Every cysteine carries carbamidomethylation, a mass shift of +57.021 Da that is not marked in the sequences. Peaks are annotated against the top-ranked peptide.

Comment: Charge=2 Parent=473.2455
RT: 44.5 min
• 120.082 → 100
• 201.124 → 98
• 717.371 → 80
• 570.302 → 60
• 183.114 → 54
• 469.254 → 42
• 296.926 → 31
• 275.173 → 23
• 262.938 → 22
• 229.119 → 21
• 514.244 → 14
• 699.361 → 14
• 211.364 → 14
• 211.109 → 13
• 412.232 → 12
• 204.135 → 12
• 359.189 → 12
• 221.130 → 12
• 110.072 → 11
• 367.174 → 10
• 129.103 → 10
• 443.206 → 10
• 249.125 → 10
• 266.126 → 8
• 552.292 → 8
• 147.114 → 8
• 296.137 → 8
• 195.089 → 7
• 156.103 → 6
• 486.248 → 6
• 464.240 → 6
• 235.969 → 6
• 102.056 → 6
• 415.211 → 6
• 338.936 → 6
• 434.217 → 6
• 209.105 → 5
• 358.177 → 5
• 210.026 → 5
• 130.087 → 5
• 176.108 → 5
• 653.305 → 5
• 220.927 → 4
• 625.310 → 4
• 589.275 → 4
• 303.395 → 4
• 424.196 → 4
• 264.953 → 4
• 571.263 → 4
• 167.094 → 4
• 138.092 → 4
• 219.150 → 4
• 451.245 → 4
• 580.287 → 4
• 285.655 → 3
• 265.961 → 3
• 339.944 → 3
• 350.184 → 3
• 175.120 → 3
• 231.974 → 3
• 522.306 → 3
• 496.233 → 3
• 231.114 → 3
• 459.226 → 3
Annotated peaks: {"a(1)": 102.056, "Imm-H": 110.072, "Imm-F": 120.082, "y(1)-H2O": 129.103, "y(1)-NH3": 130.087, "y(1)": 147.114, "internal GH-CO": 167.094, "internal GH": 195.089, "a(2)": 201.124, "y(2)": 204.135, "internal HA": 209.105, "b(2)-H2O": 211.109, "internal FT-CO": 221.130, "b(2)": 229.119, "internal FT-H2O": 231.114, "internal FT": 249.125, "internal GHA": 266.126, "y(3)": 275.173, "y(6)++": 285.655, "internal TGH": 296.137, "y(7)-H2O++": 350.184, "b(3)-H2O": 358.177, "y(7)++": 359.189, "internal TGHA": 367.174, "y(4)": 412.232, "internal FTGH": 443.206, "b(4)-H2O": 459.226, "precursor-H2O++": 464.240, "y(5)": 469.254, "y(6)-H2O": 552.292, "y(6)": 570.302, "b(6)-H2O": 653.305, "y(7)-H2O": 699.361, "y(7)": 717.371}
Hits: {"EVFTGHAGK": "near certain"}
Monoisotopic mass: 944.4716 Da
Mass error: +5.1 ppm
Matched intensity: 73%
Bonds covered: 7 of 8
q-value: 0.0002
Observed mass: 944.476 Da
Order not shown by the fragments: E1-V2

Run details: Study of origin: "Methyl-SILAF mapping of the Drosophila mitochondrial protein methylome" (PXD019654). The sample derives from Drosophila melanogaster. The peptides come from proteins digested with trypsin. Spectra were acquired by HCD fragmentation.